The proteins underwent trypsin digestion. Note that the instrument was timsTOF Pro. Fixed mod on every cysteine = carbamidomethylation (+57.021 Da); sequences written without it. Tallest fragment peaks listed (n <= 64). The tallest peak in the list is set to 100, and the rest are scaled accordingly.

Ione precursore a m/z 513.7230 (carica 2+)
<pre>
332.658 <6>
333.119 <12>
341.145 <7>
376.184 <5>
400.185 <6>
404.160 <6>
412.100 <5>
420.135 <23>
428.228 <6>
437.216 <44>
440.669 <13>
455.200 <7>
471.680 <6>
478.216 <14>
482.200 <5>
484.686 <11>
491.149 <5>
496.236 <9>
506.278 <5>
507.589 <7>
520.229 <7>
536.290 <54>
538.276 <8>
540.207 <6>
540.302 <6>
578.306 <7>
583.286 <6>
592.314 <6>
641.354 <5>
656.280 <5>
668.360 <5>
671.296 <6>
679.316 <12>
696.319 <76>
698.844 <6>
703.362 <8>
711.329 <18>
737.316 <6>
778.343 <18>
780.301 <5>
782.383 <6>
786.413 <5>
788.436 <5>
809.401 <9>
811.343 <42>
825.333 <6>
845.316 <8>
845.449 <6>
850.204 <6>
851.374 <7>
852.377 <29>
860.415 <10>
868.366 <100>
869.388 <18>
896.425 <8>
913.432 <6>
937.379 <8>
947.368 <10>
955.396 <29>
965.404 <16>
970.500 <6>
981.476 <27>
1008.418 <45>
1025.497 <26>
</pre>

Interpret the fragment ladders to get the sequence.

Precursor: m/z 513.7230; charge: 2+; neutral mass: 1025.431 Da.

The y series is read from the C-terminus and starts from water plus a proton (19.018):
y ion 437.216: +418.198 = a gap (residues unknown)
y ion 536.290: +99.074 = V
y ion 696.319: +160.029 = C(+57.02)
y ion 811.343: +115.024 = D
y ion 868.366: +57.023 = G
y ion 955.396: +87.030 = S
Intact peptide (MH+) less the final y ion: 71.04 = A

These singly charged ions give only part of the sequence: ASGDCV<418.198>.

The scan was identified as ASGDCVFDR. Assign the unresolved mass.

- FDR: calculated 418.196, observed 418.198
Total: 1025.424 Da calculated, 1025.431 Da from the precursor.

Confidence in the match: 99%
Ion assignments:
- 868.366: y7
- 696.319: y5
- 536.290: y4
- 437.216: y3
- 811.343: y6
- 955.396: y8
- 937.379: y8-H2O